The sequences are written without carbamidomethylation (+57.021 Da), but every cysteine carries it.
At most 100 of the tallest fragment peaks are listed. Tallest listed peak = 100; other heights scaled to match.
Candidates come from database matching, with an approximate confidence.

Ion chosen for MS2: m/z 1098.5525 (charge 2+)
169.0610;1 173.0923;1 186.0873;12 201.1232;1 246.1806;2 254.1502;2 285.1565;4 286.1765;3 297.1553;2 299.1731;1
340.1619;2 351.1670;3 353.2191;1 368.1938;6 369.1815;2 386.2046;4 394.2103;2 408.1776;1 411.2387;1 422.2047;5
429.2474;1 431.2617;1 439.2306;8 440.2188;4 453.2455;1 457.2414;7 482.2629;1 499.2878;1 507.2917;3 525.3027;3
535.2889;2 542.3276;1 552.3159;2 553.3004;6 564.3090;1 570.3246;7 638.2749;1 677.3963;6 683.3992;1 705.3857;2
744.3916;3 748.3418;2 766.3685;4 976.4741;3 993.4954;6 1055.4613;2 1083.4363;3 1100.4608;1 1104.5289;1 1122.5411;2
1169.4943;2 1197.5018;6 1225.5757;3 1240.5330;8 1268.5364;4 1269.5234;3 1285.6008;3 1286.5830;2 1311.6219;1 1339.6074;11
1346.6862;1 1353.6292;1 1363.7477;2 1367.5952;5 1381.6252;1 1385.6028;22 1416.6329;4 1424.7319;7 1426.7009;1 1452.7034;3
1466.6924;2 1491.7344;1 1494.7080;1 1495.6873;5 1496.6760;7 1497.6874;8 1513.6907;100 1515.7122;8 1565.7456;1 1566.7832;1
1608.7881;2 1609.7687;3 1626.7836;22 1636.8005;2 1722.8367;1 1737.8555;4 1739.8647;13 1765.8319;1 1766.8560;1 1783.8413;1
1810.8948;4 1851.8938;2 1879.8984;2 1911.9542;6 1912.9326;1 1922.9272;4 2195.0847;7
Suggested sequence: ANVTALLPMYENLPSENAVK plus a sodium ion in place of a proton (+21.982 Da), site not determined (90%)
Protein: Cytosol aminopeptidase domain-containing protein (g.27273, A0A1B6GLC1) | Residues: 238-257 | Precursor neutral mass: 2195.090 Da
Matched peaks:
| m/z | ion |
|---|---|
| 169.0610 | b2-NH3 |
| 173.0923 | int. TA |
| 186.0873 | b2 |
| 201.1232 | int. VT |
| 246.1806 | y2 |
| 285.1565 | b3 |
| 286.1765 | int. TAL |
| 368.1938 | b4-H2O |
| 369.1815 | b4-NH3 |
| 386.2046 | b4 |
| 429.2474 | a5 |
| 431.2617 | y4 |
| 439.2306 | b5-H2O |
| 440.2188 | b5-NH3 |
| 457.2414 | b5 |
| 542.3276 | a6 |
| 552.3159 | b6-H2O |
| 553.3004 | b6-NH3 |
| 570.3246 | b6 |
| 683.3992 | b7 |
| 744.3916 | y7 |
| 748.3418 | y13-H2O^2 |
| 1104.5289 | y10-H2O |
| 1122.5411 | y10 |
| 1225.5757 | b11 |
| 1285.6008 | y11 |
| 1416.6329 | y12 |
| 1452.7034 | b13 |
| 1495.6873 | y13-H2O |
| 1496.6760 | y13-NH3 |
| 1497.6874 | y13-NH3 M+1 |
| 1513.6907 | y13 |
| 1608.7881 | y14-H2O |
| 1609.7687 | y14-NH3 |
| 1626.7836 | y14 |
| 1636.8005 | b15 |
| 1722.8367 | y15-NH3 |
| 1737.8555 | a16 |
| 1739.8647 | y15 |
| 1765.8319 | b16 |
| 1810.8948 | y16 |
| 1851.8938 | a17 |
| 1879.8984 | b17 |
| 1911.9542 | y17 |

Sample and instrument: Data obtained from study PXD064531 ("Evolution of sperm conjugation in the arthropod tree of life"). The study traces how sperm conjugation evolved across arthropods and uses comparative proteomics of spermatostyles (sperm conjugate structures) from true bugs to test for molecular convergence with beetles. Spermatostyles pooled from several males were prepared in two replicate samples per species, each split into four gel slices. Enzyme: trypsin. Source instrument: Orbitrap Fusion Lumos.